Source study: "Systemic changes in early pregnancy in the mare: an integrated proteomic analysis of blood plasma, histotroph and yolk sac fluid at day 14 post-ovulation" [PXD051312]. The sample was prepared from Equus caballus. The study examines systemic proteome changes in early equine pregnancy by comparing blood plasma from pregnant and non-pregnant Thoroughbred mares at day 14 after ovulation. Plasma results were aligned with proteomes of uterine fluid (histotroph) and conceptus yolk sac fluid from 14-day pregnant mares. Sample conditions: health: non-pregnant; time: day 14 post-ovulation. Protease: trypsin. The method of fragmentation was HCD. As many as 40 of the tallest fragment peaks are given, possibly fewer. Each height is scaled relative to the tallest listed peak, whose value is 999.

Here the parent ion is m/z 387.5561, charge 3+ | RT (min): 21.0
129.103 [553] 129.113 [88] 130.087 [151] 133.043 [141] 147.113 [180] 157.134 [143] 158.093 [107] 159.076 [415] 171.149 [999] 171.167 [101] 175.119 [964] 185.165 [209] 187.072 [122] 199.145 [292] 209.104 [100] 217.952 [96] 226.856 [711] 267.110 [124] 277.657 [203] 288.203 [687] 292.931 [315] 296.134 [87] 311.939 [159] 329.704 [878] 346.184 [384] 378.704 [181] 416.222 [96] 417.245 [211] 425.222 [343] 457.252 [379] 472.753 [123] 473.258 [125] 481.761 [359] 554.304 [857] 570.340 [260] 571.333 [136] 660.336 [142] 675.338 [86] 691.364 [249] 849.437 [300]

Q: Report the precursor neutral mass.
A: Multiplying (m/z − 1.00728) by 3 gives a neutral mass of 1159.646 Da.

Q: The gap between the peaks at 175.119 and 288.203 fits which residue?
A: Gap of 113.084 observed, consistent with residue mass 113.084 for leucine or isoleucine (L/I).

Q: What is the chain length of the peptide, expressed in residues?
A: Peptide length = 10 residues.

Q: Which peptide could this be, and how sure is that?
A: VVLGTHHELR
ID confidence: very strong, 99%

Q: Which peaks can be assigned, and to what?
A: R immonium (129.113); y1-NH3 (158.093); GT internal (159.076); a2 (171.149); y1 (175.119); b2 (199.145); HE internal (267.110); y4^2 (277.657); y2 (288.203); GTH internal (296.134); y5^2 (346.184); y3 (417.245); y7^2 (425.222); y8-H2O^2 (472.753); y8-H2O^2 13C (473.258); y8^2 (481.761); y4 (554.304); y5 (691.364); y7 (849.437)

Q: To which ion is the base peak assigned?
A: The annotation at m/z 171.149 is a2, which stands for the first 2 residues (VV), charge 1+, minus CO.

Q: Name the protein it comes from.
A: Plasminogen (PLG, P80010), residues 163 to 172.

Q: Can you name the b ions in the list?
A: b2.